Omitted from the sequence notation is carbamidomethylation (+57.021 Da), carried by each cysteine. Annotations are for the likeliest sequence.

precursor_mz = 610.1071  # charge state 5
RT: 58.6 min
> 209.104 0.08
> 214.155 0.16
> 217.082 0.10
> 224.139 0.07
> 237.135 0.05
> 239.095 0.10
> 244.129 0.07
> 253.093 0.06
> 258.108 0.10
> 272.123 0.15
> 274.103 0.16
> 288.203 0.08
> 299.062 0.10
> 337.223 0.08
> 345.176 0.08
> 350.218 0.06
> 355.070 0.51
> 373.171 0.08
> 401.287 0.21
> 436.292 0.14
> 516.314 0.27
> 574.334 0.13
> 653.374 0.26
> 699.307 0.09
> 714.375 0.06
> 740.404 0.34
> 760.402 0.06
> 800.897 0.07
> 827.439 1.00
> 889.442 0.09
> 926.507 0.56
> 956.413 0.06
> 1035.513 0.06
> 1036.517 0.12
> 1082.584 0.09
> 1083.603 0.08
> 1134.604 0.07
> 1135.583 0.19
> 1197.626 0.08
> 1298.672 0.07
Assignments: 288.203 y2 +LR; 401.287 y3 +I; 516.314 y4 +D; 653.374 y5 +H; 740.404 y6 +S; 827.439 y7 +S; 926.507 y8 +V; 1197.626 y11 +DGV; 1298.672 y12 +T; 224.139 b2-H2O; 337.223 b3-H2O; 436.292 b4-H2O; 574.334 b5-NH3; 760.402 b7-NH3; 889.442 b8-NH3; 1036.517 b9-NH3; 1134.604 b10-H2O; 1135.583 b10-NH3; 800.897 b15-NH3++; 214.155 a2; 209.104 internal-HA; 217.082 internal-TD; 237.135 internal-VH; 253.093 internal-HD; 258.108 internal-AGE; 272.123 internal-DGV; 274.103 internal-TDG; 350.218 internal-LVH; 373.171 internal-TDGV
Putative IDs:
1. QILVHADEFVHAGEAMTDGVVSSHDILR - 90%
Molecular formula: C132H208N38O43S; Error: +0.4 ppm; Share of listed intensity explained: 79%; Bonds covered: 9 of 27; Protein match: Bifunctional DNA-directed RNA polymerase subunit beta-beta' (rpoBC, Q9ZK23); Residues: 2705-2732; Precursor neutral mass: 3045.499 Da; Order not shown by the fragments: Q1-M16, D18-V20, L27-R28

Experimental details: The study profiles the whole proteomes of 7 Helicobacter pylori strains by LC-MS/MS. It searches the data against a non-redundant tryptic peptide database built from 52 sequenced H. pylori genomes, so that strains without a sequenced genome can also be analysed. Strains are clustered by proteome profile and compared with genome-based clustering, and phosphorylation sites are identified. Conditions of this sample: organism: Helicobacter pylori. Proteins were proteolysed with trypsin.